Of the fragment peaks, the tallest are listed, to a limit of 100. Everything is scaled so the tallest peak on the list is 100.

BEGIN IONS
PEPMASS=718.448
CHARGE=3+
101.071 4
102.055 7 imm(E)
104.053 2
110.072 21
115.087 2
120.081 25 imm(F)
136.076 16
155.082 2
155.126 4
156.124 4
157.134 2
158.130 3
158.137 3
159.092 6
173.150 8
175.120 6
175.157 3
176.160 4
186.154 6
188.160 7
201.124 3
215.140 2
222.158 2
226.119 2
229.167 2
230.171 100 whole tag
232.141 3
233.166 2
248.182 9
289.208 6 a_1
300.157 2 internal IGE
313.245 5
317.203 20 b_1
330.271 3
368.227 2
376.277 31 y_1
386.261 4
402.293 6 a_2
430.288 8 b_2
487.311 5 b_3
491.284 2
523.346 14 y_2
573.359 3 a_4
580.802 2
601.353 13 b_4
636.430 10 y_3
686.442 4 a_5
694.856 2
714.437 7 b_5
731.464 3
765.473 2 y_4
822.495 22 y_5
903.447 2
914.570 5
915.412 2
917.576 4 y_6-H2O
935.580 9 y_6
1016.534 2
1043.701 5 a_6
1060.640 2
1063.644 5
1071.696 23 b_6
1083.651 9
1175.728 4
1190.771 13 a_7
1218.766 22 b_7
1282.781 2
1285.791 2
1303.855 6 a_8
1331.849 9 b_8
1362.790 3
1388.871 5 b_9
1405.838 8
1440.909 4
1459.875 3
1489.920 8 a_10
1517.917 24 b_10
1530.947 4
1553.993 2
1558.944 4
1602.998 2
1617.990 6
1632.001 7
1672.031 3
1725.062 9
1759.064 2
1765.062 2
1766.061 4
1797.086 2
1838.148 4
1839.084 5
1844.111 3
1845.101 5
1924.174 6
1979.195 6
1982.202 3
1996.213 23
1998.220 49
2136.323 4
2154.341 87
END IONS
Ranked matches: {"(tmt)-SIGNIK(tmt)FIGELFK(tmt)": "weak", "(tmt)-SLGNIK(tmt)FIGELFK(tmt)": "weak"}
Mass alone cannot separate the I and L versions.
Measured neutral mass: 2152.322 Da

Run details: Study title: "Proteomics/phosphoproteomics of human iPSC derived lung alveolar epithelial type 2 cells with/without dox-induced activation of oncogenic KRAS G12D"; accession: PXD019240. The sample originates from Homo sapiens. The sample: strain: iPSC line with NKX2-1 GFP and SFTPC tdTomato reporters; material: iPSC-derived alveolar epithelial type 2 cells; genotype: doxycycline-inducible KRAS G12D in AAVS1; extract: whole proteome; tmt mix: doxycycline vs vehicle. Peptides were produced with trypsin as the protease. Instrument: Q Exactive HF-X. These are deconvoluted peaks, so an ion of higher charge, the precursor included, can appear at its 1+ m/z.